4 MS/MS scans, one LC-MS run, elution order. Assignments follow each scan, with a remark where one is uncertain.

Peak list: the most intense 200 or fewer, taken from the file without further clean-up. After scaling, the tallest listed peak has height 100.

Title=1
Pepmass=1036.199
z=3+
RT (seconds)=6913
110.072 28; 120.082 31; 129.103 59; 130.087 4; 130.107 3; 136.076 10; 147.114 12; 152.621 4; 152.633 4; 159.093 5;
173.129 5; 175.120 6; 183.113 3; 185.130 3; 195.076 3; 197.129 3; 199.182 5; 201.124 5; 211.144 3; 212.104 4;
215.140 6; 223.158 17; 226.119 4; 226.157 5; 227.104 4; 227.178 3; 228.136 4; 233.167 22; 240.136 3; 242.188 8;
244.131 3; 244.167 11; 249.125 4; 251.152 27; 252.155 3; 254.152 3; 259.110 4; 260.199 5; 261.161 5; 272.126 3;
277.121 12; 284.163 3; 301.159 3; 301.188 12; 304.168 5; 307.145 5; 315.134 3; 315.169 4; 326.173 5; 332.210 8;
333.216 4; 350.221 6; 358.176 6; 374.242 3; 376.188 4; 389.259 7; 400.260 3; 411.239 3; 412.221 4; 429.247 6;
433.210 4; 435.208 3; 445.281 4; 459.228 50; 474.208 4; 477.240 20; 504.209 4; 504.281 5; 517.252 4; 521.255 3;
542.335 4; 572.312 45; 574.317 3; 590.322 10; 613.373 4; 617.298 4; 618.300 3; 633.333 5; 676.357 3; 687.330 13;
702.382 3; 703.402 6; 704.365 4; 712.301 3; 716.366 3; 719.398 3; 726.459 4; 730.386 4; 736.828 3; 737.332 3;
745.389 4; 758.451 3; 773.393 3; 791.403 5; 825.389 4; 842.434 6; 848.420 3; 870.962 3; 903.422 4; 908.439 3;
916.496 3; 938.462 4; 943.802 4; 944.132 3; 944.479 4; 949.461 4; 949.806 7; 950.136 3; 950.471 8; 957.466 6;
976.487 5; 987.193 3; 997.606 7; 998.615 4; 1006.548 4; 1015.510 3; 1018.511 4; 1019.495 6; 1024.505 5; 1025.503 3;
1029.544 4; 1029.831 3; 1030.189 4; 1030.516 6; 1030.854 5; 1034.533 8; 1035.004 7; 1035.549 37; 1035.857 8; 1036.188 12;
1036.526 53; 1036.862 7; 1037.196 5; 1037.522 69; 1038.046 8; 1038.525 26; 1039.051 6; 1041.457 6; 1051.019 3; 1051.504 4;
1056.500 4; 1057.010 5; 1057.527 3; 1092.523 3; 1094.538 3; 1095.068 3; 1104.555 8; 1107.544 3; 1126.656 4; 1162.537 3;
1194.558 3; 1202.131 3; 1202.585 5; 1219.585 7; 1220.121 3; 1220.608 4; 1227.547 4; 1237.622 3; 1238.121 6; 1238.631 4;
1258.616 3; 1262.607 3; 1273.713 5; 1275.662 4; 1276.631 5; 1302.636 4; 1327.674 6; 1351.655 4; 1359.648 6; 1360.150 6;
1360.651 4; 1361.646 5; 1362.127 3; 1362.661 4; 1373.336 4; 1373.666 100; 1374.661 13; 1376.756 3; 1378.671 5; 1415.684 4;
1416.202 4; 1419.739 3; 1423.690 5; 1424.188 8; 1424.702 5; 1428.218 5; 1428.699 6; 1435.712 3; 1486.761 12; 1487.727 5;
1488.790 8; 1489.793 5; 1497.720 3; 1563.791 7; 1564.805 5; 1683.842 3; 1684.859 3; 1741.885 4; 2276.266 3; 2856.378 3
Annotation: 147.114 [y1 +K], 244.167 [y2 +P], 301.188 [y3 +G], 429.247 [y4 +Q], 542.335 [y5 +I], 613.373 [y6 +A], 726.459 [y7 +L], 997.606 [y10 +GTL], 1126.656 [y11 +E], 1273.713 [y12 +F], 1488.790 [y14 +NT], 261.161 [b2 +FI], 389.259 [b3 +K], 504.281 [b4 +D], 633.333 [b5 +E], 704.365 [b6 +A], 791.403 [b7 +S], 129.103 [y1-H2O], 130.087 [y1-NH3], 226.157 [y2-H2O], 284.163 [y3-NH3], 411.239 [y4-H2O], 412.221 [y4-NH3], 244.131 [b4-NH3++], 687.330 [b6-NH3], 773.393 [b7-H2O], 1162.537 [b10-H2O], 908.439 [b16-NH3++], 1238.121 [b22-H2O++], 233.167 [a2], 1030.189 [precursor-NH3+++], 110.072 [imm(H)], 120.082 [imm(F)], 130.107 [y1-H2O isotope], 998.615 [y10 isotope], 1030.516 [precursor-NH3+++ isotope], 1030.854 [precursor-NH3+++ 2nd isotope], 1238.631 [b22-H2O++ isotope], 1489.793 [y14 isotope]
Leading candidate: FIKDEASQFNSVNHNTFEGTLLAIQGPK as its M+1 isotope - toss-up, 60%; or FIKDEASQFN[Deamidated]SVNHNTFEGTLLAIQGPK - long shot, 10%; or FIKDEASQFNSVN[Deamidated]HNTFEGTLLAIQGPK - long shot, 10%

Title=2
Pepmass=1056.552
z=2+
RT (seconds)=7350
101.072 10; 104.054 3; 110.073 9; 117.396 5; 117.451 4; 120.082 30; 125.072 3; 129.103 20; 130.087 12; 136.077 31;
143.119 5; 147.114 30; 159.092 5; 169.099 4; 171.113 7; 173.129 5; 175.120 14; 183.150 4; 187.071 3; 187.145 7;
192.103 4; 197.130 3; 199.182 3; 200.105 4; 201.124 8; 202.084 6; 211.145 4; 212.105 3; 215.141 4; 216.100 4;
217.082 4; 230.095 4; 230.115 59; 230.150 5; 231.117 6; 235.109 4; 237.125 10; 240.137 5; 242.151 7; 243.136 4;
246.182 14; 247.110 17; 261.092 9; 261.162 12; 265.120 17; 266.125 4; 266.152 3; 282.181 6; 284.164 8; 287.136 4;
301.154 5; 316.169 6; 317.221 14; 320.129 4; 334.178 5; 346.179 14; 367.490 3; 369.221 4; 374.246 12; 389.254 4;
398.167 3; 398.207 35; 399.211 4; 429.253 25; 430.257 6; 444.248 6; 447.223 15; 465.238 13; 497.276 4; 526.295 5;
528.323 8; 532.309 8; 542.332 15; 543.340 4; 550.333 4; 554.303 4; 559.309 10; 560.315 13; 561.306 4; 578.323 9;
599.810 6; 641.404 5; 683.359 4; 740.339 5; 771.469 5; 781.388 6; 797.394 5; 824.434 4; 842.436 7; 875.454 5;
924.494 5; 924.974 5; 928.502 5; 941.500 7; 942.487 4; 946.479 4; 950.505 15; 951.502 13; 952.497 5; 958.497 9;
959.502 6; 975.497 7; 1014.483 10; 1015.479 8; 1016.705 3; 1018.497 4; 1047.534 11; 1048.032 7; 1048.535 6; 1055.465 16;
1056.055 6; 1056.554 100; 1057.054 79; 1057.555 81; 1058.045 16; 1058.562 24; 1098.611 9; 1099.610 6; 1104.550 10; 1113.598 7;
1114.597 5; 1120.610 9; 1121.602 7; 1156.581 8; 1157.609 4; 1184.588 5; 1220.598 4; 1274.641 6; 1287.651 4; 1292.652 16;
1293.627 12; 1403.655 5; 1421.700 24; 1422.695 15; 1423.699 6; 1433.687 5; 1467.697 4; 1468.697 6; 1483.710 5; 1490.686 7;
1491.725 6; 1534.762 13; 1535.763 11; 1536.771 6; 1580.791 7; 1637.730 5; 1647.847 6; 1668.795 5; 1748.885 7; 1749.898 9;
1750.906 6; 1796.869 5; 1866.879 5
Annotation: 147.114 [y1 +K], 246.182 [y2 +V], 317.221 [y3 +A], 532.309 [y5 +SQ], 928.502 [y9], 1098.611 [y11 +GI], 1292.652 [y13 +GD[Cation:Na]], 1421.700 [y14 +E], 1534.762 [y15 +I], 1647.847 [y16 +L], 824.434 [y16++], 1748.885 [y17 +T], 924.494 [y18++ +V], 265.120 [b2 +YT], 465.238 [b4 +VT], 578.323 [b5 +L], 1014.483 [b9], 1184.588 [b11 +GI], 1467.697 [b14 +GPE], 1580.791 [b15 +I], 129.103 [y1-H2O], 130.087 [y1-NH3], 1274.641 [y13-H2O], 247.110 [b2-H2O], 346.179 [b3-H2O], 447.223 [b4-H2O], 560.315 [b5-H2O], 237.125 [a2], 1047.534 [precursor-H2O++], 1056.554 [precursor++], 287.136 [SQA internal], 101.072 [imm(Q)], 136.077 [imm(Y)], 266.125 [b2 isotope], 1015.479 [b9 isotope], 1048.032 [precursor-H2O++ isotope], 1048.535 [precursor-H2O++ 2nd isotope], 1057.054 [precursor++ isotope], 1057.555 [precursor++ 2nd isotope], 1099.610 [y11 isotope], 1422.695 [y14 isotope], 1423.699 [y14 2nd isotope], 1468.697 [b14 isotope], 1535.763 [y15 isotope], 1536.771 [y15 2nd isotope], 1749.898 [y17 isotope], 1750.906 [y17 2nd isotope]
Leading candidate: YTVTLIEGDGIGPEISQAVK + a sodium ion in place of a proton (+21.982 Da) (site open) - very likely, 90%

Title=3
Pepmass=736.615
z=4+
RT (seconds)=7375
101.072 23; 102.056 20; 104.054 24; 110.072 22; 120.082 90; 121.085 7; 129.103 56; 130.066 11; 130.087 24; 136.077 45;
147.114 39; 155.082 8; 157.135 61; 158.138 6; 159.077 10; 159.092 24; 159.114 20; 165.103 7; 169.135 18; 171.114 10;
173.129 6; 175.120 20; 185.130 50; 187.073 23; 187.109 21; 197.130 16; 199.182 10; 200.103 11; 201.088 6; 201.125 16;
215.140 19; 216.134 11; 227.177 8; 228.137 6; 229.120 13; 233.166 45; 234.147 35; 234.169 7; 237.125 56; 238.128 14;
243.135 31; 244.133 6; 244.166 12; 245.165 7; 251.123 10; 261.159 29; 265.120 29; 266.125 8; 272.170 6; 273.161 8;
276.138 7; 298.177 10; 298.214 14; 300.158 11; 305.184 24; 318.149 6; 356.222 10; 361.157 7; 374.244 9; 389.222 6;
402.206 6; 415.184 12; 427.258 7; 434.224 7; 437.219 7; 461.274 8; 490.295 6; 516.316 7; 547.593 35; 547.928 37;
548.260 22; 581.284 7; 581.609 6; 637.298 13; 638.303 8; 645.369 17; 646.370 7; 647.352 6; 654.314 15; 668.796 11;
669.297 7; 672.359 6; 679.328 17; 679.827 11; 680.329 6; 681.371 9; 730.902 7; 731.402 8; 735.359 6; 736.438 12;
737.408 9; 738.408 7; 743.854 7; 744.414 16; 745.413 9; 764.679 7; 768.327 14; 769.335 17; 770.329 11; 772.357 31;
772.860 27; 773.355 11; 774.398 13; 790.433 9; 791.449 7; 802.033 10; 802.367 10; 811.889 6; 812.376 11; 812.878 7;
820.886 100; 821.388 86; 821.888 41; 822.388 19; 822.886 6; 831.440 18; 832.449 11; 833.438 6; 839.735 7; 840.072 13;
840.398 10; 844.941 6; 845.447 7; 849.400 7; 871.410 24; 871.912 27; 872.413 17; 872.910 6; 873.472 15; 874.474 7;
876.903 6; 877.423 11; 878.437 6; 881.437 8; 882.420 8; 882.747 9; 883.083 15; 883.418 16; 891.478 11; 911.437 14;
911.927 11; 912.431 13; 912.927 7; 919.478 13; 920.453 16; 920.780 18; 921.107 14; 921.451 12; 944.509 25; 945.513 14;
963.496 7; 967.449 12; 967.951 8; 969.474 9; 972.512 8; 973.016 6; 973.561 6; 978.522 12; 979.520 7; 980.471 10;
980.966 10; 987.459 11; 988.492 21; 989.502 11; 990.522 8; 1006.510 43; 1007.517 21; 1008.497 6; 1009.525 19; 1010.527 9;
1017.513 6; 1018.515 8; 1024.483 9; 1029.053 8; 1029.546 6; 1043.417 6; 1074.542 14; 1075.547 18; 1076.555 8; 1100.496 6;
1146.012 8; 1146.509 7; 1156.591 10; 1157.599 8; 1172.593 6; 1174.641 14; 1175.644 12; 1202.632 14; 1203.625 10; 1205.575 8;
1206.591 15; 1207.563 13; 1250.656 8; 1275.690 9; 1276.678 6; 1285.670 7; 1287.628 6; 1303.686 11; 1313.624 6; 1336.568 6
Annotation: 147.114 [y1 +K], 234.147 [y2 +S], 305.184 [y3 +A], 434.224 [y4 +E], 654.314 [y6 +GY], 769.335 [y7 +D], 1100.496 [y10 +PAY], 679.328 [y12++ +TR], 743.854 [y13++ +E], 772.357 [y14++ +G], 820.886 [y15++ +P], 547.593 [y15+++], 871.410 [y16++ +T], 969.474 [y18++ +PV], 1146.012 [y21++ +D[Cation:Na]ES], 802.033 [y22+++ +L], 839.735 [y23+++ +L], 920.453 [y25+++ +LE], 185.130 [b2 +AL], 298.214 [b3 +L], 427.258 [b4 +E], 790.433 [b7 +LLD[Cation:Na]], 919.478 [b8 +E], 1006.510 [b9 +S], 1202.632 [b11 +PV], 1303.686 [b12 +T], 129.103 [y1-H2O], 130.087 [y1-NH3], 216.134 [y2-H2O], 811.889 [y15-H2O++], 812.376 [y15-NH3++], 988.492 [b9-H2O], 1285.670 [b12-H2O], 157.135 [a2], 978.522 [a9], 1174.641 [a11], 1275.690 [a12], 298.177 [PVT internal], 356.222 [LLE internal], 102.056 [imm(E)], 136.077 [imm(Y)], 158.138 [a2 isotope], 547.928 [y15+++ isotope], 548.260 [y15+++ 2nd isotope], 679.827 [y12++ isotope], 680.329 [y12++ 2nd isotope], 772.860 [y14++ isotope], 773.355 [y14++ 2nd isotope], 802.367 [y22+++ isotope], 812.878 [y15-NH3++ isotope], 821.388 [y15++ isotope], 821.888 [y15++ 2nd isotope], 822.388 [y15++ 3rd isotope], 840.072 [y23+++ isotope], 871.912 [y16++ isotope], 872.413 [y16++ 2nd isotope], 872.910 [y16++ 3rd isotope], 920.780 [y25+++ isotope], 921.107 [y25+++ 2nd isotope], 979.520 [a9 isotope], 989.502 [b9-H2O isotope], 1007.517 [b9 isotope], 1146.509 [y21++ isotope], 1175.644 [a11 isotope], 1203.625 [b11 isotope]
Leading candidate: ALLELLDESPVTPGETRPAYDGYEASK, carrying a sodium ion in place of a proton (+21.982 Da) at an undetermined site - very likely, 90%

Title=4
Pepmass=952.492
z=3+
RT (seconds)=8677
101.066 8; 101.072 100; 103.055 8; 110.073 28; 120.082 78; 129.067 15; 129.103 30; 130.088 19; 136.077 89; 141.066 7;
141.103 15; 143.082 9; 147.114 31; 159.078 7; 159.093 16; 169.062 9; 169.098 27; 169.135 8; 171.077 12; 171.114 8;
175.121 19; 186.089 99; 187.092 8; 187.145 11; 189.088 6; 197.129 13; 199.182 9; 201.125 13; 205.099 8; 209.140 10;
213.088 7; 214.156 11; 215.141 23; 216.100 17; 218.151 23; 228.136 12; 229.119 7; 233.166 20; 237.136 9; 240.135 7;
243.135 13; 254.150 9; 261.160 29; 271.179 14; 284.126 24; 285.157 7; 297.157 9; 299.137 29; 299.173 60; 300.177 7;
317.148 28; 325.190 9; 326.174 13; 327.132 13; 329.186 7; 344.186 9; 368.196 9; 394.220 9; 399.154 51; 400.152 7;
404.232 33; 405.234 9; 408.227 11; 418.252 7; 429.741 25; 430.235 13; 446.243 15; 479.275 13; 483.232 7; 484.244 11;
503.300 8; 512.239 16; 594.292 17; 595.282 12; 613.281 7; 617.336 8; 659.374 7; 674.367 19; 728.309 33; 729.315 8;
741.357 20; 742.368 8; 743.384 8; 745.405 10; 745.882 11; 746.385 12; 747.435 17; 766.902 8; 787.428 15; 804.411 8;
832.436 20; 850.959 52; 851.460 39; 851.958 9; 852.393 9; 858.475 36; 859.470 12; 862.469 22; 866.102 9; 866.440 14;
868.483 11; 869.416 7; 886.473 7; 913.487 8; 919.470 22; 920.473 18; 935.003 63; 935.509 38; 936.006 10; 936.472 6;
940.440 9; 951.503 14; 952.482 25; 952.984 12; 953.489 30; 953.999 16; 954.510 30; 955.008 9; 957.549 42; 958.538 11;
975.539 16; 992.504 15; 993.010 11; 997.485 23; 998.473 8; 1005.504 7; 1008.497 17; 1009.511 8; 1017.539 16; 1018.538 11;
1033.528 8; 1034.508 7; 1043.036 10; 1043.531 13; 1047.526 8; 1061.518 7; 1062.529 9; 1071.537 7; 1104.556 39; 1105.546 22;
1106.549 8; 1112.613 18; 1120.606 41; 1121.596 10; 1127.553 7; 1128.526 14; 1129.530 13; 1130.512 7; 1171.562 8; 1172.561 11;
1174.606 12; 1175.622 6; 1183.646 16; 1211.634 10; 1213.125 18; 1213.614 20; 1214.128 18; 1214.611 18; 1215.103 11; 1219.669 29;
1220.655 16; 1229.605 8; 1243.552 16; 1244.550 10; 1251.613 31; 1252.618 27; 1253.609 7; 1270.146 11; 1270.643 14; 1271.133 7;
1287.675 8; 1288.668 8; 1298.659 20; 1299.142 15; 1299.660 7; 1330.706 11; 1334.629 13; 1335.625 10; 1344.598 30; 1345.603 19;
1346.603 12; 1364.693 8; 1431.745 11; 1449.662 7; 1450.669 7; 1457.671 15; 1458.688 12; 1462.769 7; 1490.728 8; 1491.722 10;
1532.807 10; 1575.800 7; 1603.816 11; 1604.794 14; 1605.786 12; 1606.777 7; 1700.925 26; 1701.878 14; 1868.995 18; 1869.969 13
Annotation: 147.114 [y1 +K], 218.151 [y2 +A], 404.232 [y3 +W], 503.300 [y4 +V], 617.336 [y5 +N], 674.367 [y6 +G], 745.405 [y7 +A], 832.436 [y8 +S], 919.470 [y9 +S], 1047.526 [y10 +Q], 1104.556 [y11 +G], 1251.613 [y12 +F], 1364.693 [y13 +I], 997.485 [y18++], 1213.125 [y22++], 189.088 [b2 +TS], 317.148 [b3 +Q], 430.235 [b4 +I], 1017.539 [b9], 1490.728 [b13], 745.882 [b13++], 1603.816 [b14 +I], 129.103 [y1-H2O], 130.088 [y1-NH3], 201.125 [y2-NH3], 101.066 [y2-NH3++], 804.411 [y15-H2O++], 1062.529 [y19-NH3++], 171.077 [b2-H2O], 299.137 [b3-H2O], 1211.634 [b11-H2O], 216.100 [SAG internal], 285.157 [IGN internal], 299.173 [QIG internal], 327.132 [PDN internal], 329.186 [SQI internal], 446.243 [IFGQ internal], 483.232 [RPDN internal], 101.072 [imm(Q)], 120.082 [imm(F)], 159.093 [imm(W)], 300.177 [QIG internal isotope], 405.234 [y3 isotope], 746.385 [b13++ isotope], 920.473 [y9 isotope], 1018.538 [b9 isotope], 1252.618 [y12 isotope], 1491.722 [b13 isotope]
Leading candidate: TSQIGNLFRPDNFIFGQSSAGNVWAK as its M+1 isotope - very likely, 95%

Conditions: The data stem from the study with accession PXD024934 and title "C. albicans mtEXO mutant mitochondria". Source species: Candida albicans. Sample details: material: isolated mitochondria; extract: FASP trypsin digest. Proteins were digested with trypsin. The measurements used LTQ Orbitrap Elite as the mass spectrometer and HCD for fragmentation.